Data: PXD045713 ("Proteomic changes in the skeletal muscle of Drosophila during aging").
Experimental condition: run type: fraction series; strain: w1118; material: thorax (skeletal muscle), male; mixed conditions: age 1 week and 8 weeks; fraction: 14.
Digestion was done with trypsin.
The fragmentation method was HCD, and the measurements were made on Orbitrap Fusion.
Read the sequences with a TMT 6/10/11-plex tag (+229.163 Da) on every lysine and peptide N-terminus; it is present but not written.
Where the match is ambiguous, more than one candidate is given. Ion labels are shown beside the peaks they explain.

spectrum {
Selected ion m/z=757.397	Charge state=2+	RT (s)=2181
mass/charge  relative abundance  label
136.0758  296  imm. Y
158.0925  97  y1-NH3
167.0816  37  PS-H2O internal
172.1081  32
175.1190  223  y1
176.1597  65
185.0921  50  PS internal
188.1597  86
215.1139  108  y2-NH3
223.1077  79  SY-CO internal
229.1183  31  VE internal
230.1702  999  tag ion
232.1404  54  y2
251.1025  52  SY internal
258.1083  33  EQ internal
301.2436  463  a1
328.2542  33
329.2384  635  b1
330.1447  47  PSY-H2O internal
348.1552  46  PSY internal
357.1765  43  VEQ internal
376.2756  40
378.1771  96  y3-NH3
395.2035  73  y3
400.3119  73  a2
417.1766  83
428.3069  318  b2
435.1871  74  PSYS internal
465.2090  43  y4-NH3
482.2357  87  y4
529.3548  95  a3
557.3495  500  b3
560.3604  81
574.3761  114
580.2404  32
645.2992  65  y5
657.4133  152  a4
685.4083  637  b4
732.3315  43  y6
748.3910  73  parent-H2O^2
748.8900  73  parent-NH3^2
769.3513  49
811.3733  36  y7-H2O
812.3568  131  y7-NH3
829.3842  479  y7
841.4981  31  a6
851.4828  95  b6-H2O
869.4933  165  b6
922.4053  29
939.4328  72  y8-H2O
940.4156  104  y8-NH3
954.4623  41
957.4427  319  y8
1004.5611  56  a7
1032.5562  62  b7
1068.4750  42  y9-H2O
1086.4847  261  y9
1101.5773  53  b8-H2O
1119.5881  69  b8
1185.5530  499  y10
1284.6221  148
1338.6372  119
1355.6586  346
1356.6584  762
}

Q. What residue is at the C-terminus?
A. Residue: arginine (R).

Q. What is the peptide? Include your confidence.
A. VVEQPSYSYGR
How sure: almost certain
Alternative assignments: n/a

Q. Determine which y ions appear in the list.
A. y1, y2, y3, y4, y5, y6, y7, y8, y9 and y10.

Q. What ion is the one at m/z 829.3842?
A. The peak at m/z 829.3842 is the ion y7, which here means the last 7 residues (PSYSYGR), charge 1+.

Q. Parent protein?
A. LD43171p (Dmel\CG32564, Q8IR01), residues 123 to 133.

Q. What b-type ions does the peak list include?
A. b1, b2, b3, b4, b6, b7 and b8.